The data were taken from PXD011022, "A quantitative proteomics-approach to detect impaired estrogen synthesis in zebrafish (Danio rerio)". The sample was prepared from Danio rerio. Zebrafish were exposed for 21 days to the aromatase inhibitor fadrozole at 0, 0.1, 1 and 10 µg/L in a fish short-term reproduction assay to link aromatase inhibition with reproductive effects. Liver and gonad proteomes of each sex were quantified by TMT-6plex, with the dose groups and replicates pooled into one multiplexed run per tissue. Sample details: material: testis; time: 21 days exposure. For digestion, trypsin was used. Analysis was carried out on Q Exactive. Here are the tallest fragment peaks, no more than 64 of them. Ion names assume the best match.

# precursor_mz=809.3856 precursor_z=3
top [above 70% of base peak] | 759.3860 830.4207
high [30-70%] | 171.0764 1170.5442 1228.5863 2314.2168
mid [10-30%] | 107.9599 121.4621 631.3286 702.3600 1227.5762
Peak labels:
| m/z | ion |
|---|---|
| 1170.5442 | y11 |
| 1227.5762 | y12 |
| 631.3286 | b5 |
| 702.3600 | b6 |
| 759.3860 | b7 |
| 830.4207 | b8 |
| 171.0764 | int. P[Oxidation]G |
| 1228.5863 | y12 isotope |
Ranking:
#1 [TMT6plex]-GESGAAGAP[Oxidation]GAQGPP[Oxidation]GLQGMP[Oxidation]GER | long shot, 30%
#2 anything else | likely, 70%
Measured neutral mass: 2425.135 Da